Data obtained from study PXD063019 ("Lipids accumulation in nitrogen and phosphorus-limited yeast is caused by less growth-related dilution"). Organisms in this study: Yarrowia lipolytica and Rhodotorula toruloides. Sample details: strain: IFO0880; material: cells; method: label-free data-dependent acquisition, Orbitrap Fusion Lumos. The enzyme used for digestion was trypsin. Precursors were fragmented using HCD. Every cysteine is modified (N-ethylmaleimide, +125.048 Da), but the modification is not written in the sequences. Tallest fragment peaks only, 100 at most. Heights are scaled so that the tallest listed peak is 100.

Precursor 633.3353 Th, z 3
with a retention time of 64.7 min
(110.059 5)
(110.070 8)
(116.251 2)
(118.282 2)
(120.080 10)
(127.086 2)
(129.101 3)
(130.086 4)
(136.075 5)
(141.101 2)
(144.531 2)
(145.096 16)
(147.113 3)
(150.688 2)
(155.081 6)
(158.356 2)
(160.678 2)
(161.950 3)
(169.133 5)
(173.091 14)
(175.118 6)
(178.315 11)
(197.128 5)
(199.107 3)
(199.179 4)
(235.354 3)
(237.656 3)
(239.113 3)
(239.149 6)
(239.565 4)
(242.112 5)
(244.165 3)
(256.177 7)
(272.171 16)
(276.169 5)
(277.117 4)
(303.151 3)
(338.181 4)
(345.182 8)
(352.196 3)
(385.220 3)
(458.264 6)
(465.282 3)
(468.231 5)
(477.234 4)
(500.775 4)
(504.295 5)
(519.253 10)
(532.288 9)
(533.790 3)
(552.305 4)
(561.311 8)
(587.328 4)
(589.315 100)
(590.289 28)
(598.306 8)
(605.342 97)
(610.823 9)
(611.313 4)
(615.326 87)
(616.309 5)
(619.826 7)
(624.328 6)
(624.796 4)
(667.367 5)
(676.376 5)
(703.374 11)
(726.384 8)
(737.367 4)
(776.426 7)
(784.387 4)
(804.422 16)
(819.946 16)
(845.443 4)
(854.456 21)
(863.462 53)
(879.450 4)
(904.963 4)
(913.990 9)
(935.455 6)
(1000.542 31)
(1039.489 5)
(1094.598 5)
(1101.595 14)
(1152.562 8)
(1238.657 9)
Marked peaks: immonium H 110.070 | a2 145.096 | b2-H2O 155.081 | internal PV-CO 169.133 | b2 173.091 | y1 175.118 | internal PV 197.128 | internal TP 199.107 | internal HT 239.113 | b3-H2O 242.112 | y2 276.169 | y6^2+ 352.196 | internal LLHT 465.282 | y9^2+ 500.775 | y4 519.253 | b12-H2O^2+ 589.315 | y5 590.289 | y11-H2O^2+ 610.823 | y11-NH3^2+ 611.313 | y11^2+ 619.826 | y12-H2O^2+ 667.367 | y12^2+ 676.376 | y6 703.374 | y14^2+ 776.426 | y7 804.422 | y15^2+ 819.946 | y16-H2O^2+ 854.456 | y16^2+ 863.462 | y17-H2O^2+ 904.963 | y17^2+ 913.990 | y9 1000.542 | b11 1094.598 | y10 1101.595 | y11 1238.657
Assignment: ATSSSLLHTPVTLANETR
ID confidence: 0.99
Modifications: none; Formula: C80H136N24O29; Error: -3.4 ppm; Share of listed intensity explained: 51%; Cleavages seen: 14 of 17; Precursor neutral mass: 1896.984 Da; Specificity: one end was not made by the enzyme